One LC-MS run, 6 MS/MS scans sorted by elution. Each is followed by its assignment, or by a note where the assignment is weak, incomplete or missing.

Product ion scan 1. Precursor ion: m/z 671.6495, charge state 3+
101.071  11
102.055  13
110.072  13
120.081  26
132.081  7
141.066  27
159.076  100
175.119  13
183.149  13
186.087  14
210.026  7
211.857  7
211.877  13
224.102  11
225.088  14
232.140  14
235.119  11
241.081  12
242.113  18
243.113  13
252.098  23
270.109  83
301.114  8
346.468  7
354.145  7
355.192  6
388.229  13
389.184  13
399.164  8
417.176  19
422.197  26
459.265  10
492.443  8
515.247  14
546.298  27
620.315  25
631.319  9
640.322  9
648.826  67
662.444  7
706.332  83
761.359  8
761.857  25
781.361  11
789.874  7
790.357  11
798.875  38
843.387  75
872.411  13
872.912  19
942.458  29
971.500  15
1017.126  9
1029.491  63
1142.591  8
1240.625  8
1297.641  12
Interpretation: C(cam)NPLDAGPM(ox)VVHC(cam)SAGVGR (confidence 90%)
Molecular formula: C81H133N27O27S3 | Calculated monoisotopic mass: 2011.9026 Da | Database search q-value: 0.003
Fragment matches: 706.332 y7 | 843.387 y8 | 942.458 y9 | 546.298 y6 | 422.197 y8(2+) | 232.140 y2 | 110.072 imm(H) | 175.119 y1 | 388.229 y4 | 459.265 y5

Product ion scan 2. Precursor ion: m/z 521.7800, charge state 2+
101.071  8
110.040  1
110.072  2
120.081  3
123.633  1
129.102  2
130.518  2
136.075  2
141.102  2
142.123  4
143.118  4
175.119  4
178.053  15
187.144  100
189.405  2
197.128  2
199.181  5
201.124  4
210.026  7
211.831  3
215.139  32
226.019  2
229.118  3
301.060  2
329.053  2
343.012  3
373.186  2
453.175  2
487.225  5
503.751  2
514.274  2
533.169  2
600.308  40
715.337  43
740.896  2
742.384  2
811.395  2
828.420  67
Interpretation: TLLDID(-h2o)NTR (confidence 80%); or TLLDIDNT(-h2o)R (confidence 10%)
Positional isomers that this scan does not fully resolve.
Protein match: Keratin, type I cytoskeletal 9 (KRT9, P35527) | Position in protein: 225-233
Fragment matches for the first candidate: 187.144 a2 | 828.420 y7 | 715.337 y6 | 600.308 y5 | 215.139 b2 | 487.225 y4 | 175.119 y1 | 201.124 int LD-CO | 229.118 int LD | 373.186 y3-NH3 | 811.395 y7-NH3 | 197.128 b2-H2O

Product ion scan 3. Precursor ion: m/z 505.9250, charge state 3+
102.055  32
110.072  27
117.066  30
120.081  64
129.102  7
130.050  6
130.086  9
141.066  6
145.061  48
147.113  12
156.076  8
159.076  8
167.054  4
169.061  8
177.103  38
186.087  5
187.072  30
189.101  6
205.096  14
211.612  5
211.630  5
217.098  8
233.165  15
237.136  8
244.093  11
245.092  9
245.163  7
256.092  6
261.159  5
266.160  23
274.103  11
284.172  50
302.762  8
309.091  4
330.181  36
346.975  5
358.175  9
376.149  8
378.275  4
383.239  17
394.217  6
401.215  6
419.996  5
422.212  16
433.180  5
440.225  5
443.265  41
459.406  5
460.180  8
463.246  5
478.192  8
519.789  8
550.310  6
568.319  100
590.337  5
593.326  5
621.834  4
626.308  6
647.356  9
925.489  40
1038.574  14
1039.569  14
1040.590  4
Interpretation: SGEGFID(-h2o)FIGQVHK (confidence 85%)
Molecular formula: C70H102N18O20 | Calculated monoisotopic mass: 1514.7518 Da | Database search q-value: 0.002
Fragment matches: 568.319 y5 | 120.081 imm(F) | 284.172 y2 | 145.061 b2 | 925.489 y8 | 177.103 int GF-CO | 102.055 imm(E) | 187.072 int GE | 117.066 a2 | 110.072 imm(H) | 266.160 y2-H2O | 383.239 y3 | 422.212 int GQVH | 233.165 int FI-CO | 1039.569 y9+i | 205.096 int GF | 1038.574 y9 | 147.113 y1 | 274.103 b3 | 244.093 int GEG | 358.175 int FID(-h2o) | 245.092 int D(-h2o)F | 130.086 y1-NH3 | 159.076 int GE-CO | 217.098 int D(-h2o)F-CO | 237.136 int VH | 460.180 b5-H2O | 478.192 b5 | 169.061 int GE-H2O | 519.789 y9(2+) | 129.102 y1-H2O | 256.092 b3-H2O | 186.087 int GQ | 463.246 y8(2+) | 593.326 y10(2+) | 261.159 int FI | 621.834 y11(2+)

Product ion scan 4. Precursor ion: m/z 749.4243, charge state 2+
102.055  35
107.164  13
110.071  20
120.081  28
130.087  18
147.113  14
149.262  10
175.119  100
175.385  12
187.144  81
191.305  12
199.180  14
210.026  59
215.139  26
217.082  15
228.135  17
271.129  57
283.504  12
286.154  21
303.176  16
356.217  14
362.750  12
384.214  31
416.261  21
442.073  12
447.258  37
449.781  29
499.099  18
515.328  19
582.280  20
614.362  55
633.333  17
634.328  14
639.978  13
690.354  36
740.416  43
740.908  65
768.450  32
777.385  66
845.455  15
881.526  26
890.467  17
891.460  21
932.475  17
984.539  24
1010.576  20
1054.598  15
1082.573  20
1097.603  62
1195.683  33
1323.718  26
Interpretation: (fo)-IEISELNRVIQR (confidence 85%)
Molecular formula: C64H112N20O21 | Calculated monoisotopic mass: 1496.8311 Da | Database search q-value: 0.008
Fragment matches: 175.119 y1 | 740.908 p-NH3(2+) | 1097.603 y9-NH3 | 271.129 b2 | 614.362 y10(2+) | 740.416 p-H2O(2+) | 102.055 imm(E) | 1195.683 b10 | 768.450 y6-NH3 | 384.214 b3 | 449.781 y7(2+) | 881.526 y7-NH3 | 1323.718 b11 | 286.154 y2-NH3 | 416.261 y3 | 1010.576 y8-NH3 | 582.280 b5-H2O | 1082.573 b9 | 515.328 y4 | 228.135 int LN | 303.176 y2 | 217.082 int SE | 356.217 a3

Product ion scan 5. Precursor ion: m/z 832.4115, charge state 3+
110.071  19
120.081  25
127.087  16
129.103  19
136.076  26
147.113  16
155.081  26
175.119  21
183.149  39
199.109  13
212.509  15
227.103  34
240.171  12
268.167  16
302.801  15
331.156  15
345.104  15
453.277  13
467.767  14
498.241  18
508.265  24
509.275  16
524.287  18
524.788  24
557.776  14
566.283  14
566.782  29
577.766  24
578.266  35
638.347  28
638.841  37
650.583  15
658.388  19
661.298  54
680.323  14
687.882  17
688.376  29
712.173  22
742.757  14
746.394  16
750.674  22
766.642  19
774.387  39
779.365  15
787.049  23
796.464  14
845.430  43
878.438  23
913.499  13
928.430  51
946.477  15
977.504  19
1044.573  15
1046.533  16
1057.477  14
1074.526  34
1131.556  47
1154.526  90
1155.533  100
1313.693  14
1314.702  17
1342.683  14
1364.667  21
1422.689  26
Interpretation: (fo)-RQNAYIATQGPLPETFGDFWR (confidence 65%)
Fragment matches: 1155.533 y9+i | 1154.526 y9 | 661.298 b5 | 928.430 y7 | 1131.556 b10 | 845.430 b7 | 774.387 b6 | 1074.526 b9 | 136.076 imm(Y) | 120.081 imm(F) | 508.265 y3 | 577.766 y9(2+) | 1364.667 y11 | 175.119 y1 | 498.241 b4 | 268.167 int GPL | 1046.533 a9 | 746.394 a6 | 331.156 b5(2+) | 946.477 b8 | 566.283 b10(2+) | 680.323 y5 | 1057.477 y8 | 557.776 b10-NH3(2+)

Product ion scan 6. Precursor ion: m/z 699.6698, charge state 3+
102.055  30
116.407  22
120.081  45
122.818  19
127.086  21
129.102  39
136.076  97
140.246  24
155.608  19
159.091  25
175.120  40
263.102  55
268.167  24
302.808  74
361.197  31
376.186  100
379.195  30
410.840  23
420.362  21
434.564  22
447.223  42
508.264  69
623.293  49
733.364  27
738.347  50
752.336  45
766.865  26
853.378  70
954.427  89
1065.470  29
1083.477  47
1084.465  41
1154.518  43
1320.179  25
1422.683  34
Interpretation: (fo)-AYIATQGPLAETTEDFWR (confidence 90%)
Molecular formula: C95H137N23O31 | Calculated monoisotopic mass: 2095.9851 Da | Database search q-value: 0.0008
Fragment matches: 376.186 b3 | 136.076 imm(Y) | 954.427 y7 | 853.378 y6 | 508.264 y3 | 263.102 b2 | 623.293 y4 | 1083.477 y8 | 752.336 y5 | 120.081 imm(F) | 1154.518 y9 | 447.223 b4 | 175.120 y1 | 361.197 y2 | 102.055 imm(E) | 1065.470 y8-H2O | 733.364 b7 | 766.865 y13-NH3(2+) | 159.091 imm(W) | 268.167 int GPL

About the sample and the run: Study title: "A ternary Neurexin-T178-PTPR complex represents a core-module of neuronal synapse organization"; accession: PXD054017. Species in the dataset: Mus musculus and Rattus norvegicus. Sample conditions: genotype: T178B knockdown (shRNA); treatment: affinity purification with anti-PTPRS; method: Q Exactive HF-X, HCD top25. Protease for the digest: trypsin.